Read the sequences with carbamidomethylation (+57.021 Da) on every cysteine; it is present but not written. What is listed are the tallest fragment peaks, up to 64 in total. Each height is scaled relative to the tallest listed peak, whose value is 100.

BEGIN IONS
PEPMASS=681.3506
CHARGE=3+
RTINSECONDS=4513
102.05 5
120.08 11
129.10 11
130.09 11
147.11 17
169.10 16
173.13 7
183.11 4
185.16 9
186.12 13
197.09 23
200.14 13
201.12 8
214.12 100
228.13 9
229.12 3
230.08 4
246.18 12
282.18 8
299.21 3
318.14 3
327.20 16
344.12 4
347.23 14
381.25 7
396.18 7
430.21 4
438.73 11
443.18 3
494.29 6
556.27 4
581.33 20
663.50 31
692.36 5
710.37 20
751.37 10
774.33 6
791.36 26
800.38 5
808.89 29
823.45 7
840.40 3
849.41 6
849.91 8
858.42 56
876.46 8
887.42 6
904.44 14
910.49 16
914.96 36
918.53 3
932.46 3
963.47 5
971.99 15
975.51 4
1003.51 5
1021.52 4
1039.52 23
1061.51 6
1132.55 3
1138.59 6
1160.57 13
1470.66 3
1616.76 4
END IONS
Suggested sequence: VNIVDNNIVESLESFTVK + a sodium ion in place of a proton (+21.982 Da) (site open)
Match confidence: 90%
Source protein: Uncharacterized protein LOC116303960 (LOC116303960, A0A6P8IT64)
Residues: 808-825
Neutral mass: 2041.030 Da
Fragment matches:
102.05,imm E
120.08,imm F
129.10,y1-H2O
130.09,y1-NH3
147.11,y1
173.13,int SL-CO
183.11,int SL-H2O
186.12,a2
197.09,b2-NH3
200.14,int NI-CO
201.12,int SL
214.12,b2
228.13,int NI
229.12,int VE
246.18,y2
299.21,a3
327.20,b3
347.23,y3
494.29,y4
581.33,y5
692.36,y6-H2O
710.37,y6
774.33,b7-NH3
791.36,b7
800.38,y14-NH3^2
808.89,y14^2
823.45,y7
849.41,y15-H2O^2
849.91,y15-NH3^2
858.42,y15^2
876.46,a8
887.42,b8-NH3
904.44,b8
910.49,y8
914.96,y16^2
963.47,y17-NH3^2
971.99,y17^2
975.51,a9
1003.51,b9
1021.52,y9-H2O
1039.52,y9
1132.55,b10
1138.59,y10
1616.76,y14

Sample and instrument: The specimen is from Actinia fragacea. The sample: extract: SDT buffer protein extract, trypsin digest. The digest was prepared with trypsin. Recorded on Q Exactive HF.